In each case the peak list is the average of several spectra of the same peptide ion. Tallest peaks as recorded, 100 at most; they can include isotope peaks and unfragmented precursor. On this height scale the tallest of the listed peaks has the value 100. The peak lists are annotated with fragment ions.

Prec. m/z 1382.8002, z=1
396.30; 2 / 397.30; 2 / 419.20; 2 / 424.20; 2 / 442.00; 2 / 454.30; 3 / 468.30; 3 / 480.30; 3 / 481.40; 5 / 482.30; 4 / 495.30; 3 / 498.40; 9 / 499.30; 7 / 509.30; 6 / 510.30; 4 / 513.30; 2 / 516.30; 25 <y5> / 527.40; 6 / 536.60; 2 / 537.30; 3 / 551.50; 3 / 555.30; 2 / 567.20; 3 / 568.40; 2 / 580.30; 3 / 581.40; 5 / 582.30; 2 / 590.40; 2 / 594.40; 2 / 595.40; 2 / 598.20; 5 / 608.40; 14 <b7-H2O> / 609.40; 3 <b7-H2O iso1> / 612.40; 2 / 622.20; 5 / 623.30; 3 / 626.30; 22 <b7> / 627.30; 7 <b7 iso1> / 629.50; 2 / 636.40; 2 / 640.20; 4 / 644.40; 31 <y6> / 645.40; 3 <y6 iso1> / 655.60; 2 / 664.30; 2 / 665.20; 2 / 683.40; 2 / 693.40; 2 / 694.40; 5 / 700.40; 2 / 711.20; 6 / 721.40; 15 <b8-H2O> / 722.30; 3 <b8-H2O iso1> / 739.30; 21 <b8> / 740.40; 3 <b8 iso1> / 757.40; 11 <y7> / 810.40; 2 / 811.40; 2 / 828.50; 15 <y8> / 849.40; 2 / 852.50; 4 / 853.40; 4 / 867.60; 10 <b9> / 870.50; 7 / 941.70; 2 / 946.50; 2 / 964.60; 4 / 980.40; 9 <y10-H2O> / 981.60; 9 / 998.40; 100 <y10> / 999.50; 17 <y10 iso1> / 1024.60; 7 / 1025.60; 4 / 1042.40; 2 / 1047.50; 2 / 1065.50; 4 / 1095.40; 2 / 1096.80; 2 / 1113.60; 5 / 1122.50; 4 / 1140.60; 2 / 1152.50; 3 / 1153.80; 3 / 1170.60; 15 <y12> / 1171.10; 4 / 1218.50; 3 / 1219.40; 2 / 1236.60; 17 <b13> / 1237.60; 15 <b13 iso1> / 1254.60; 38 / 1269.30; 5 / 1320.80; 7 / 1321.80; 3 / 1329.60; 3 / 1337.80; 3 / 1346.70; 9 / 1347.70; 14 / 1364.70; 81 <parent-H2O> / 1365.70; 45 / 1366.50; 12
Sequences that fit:
  IVGDGIAIKPTGNK	0.99
Molecular formula: C61H107N17O19; Explained intensity: 54%; From protein: PTS system glucose-specific EIIA component (crr, P69783); Species: Escherichia coli

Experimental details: Organism: Escherichia coli. Fragmentation was carried out by CID. Fragment m/z values are accurate only to about 0.5.